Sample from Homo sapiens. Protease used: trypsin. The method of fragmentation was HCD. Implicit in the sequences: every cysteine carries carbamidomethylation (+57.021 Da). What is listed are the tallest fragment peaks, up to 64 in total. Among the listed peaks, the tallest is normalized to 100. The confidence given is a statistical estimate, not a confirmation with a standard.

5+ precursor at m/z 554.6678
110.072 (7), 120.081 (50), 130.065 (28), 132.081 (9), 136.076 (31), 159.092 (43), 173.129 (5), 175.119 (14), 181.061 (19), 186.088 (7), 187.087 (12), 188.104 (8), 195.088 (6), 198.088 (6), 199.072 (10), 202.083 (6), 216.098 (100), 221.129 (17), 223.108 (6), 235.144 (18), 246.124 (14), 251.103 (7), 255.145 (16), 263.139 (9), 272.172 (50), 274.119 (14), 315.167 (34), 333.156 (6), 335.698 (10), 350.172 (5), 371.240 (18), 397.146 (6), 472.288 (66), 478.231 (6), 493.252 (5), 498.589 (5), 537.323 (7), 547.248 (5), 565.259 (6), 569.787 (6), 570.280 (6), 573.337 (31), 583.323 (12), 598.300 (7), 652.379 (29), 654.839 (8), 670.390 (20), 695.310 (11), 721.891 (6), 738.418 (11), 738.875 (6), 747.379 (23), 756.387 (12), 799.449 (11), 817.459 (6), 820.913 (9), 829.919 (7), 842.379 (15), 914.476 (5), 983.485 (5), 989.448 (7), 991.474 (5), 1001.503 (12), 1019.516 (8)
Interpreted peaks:
175.119,y1
272.172,y2
371.240,y3
472.288,y4
573.337,y5
670.390,y6
335.698,y6²⁺
817.459,y7
1019.516,y9
756.387,y14²⁺
829.919,y15²⁺
216.098,b2
315.167,b3
478.231,b4
565.259,b5
255.145,y2-NH3
652.379,y6-H2O
799.449,y7-H2O
914.476,y8-H2O
1001.503,y9-H2O
569.787,y10-H2O²⁺
570.280,y10-NH3²⁺
598.300,y11-H2O²⁺
654.839,y12-H2O²⁺
747.379,y14-H2O²⁺
820.913,y15-H2O²⁺
198.088,b2-H2O
199.072,b2-NH3
547.248,b5-H2O
188.104,a2
186.088,int GQ
195.088,int GH
202.083,int SN
223.108,int YS-CO
235.144,int VY-CO
246.124,int SW-CO
251.103,int YS
263.139,int VY
274.119,int SW
333.156,int FGQ
350.172,int VYS
397.146,int GHSD
110.072,immonium H
120.081,immonium F
136.076,immonium Y
159.092,immonium W
Proposed peptides:
1. SQVYSWGSNTFGQLGHSDFPTTVPR via the M+1 peak [90%]
Modified residues: none
Formula: C124H178N34O39
Backbone bonds with an ion: 14 of 24
Source protein: Alsin (ALS2, Q96Q42)
Taxon: Homo sapiens
Precursor neutral mass: 2768.303 Da (M+1 peak)
Stretches of unproven order: S1-Q2, W6-T10, G12-H16, S17-D18